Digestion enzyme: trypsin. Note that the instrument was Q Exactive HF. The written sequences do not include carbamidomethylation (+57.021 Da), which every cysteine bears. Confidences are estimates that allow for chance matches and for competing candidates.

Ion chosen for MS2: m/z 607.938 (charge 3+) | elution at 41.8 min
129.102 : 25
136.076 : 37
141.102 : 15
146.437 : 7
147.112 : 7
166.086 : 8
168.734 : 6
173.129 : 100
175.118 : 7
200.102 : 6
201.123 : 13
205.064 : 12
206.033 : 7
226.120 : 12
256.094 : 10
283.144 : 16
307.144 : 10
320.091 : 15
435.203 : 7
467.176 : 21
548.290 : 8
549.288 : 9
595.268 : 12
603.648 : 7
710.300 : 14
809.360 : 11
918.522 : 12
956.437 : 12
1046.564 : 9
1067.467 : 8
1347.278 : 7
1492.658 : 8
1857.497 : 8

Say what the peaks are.
173.129 = a2+, 129.102 = y1-H2O+, 467.176 = y3+, 320.091 = internal M(+15.99)GD, 710.300 = y5+, 201.123 = b2+, 956.437 = y7+, 205.064 = internal M(+15.99)G, 595.268 = y4+, 809.360 = y6+, 307.144 = y2+, 1067.467 = y8-NH3+, 147.112 = y1+, 200.102 = internal AQ

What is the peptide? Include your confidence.
TVM(+15.99)GDFAQFVDKCCK (confidence 99%)

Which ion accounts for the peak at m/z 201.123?
mz=201.123; ion=b2+; description=the first 2 residues (TV), charge 1+